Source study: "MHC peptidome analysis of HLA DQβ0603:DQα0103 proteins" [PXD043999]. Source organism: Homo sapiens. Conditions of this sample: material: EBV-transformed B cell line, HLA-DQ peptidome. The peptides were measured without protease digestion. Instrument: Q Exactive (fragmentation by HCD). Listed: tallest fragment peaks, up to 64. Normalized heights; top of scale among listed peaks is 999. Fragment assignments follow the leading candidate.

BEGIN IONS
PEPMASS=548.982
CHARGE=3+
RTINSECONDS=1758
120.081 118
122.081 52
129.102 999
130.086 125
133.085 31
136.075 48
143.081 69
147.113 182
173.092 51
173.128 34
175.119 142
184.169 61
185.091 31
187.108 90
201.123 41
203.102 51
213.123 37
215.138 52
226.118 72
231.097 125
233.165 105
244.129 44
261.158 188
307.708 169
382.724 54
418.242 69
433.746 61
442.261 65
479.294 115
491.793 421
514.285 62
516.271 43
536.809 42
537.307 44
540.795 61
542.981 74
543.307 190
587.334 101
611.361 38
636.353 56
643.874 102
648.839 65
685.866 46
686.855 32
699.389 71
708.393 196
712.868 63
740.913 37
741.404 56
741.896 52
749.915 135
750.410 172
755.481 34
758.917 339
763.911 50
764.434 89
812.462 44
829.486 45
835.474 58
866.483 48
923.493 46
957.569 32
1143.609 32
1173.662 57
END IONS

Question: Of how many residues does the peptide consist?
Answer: Number of residues: 14.

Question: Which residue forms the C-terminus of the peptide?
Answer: K, that is, lysine.

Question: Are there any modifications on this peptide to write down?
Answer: Modifications to report: none.

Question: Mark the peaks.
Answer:
147.11 → y1+
261.16 → y2+
829.49 → y7+
957.57 → y8+
479.29 → y8++
536.81 → y9++
1173.66 → y10+
587.33 → y10++
643.87 → y11++
708.39 → y12++
758.92 → y13++
636.35 → b11++
749.92 → b13++
129.10 → y1-H2O+
130.09 → y1-NH3+
244.13 → y2-NH3+
812.46 → y7-NH3+
750.41 → y13-NH3++
213.12 → b2-NH3+
740.91 → b13-H2O++
741.40 → b13-NH3++
542.98 → p-H2O+++
543.31 → p-NH3+++
537.31 → y9++ isotope

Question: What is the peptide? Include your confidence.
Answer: KTEITDKLRGEINK
Chance of being right: 0.99

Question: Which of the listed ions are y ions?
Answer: y1, y2, y7, y8, y9, y10, y11, y12 and y13.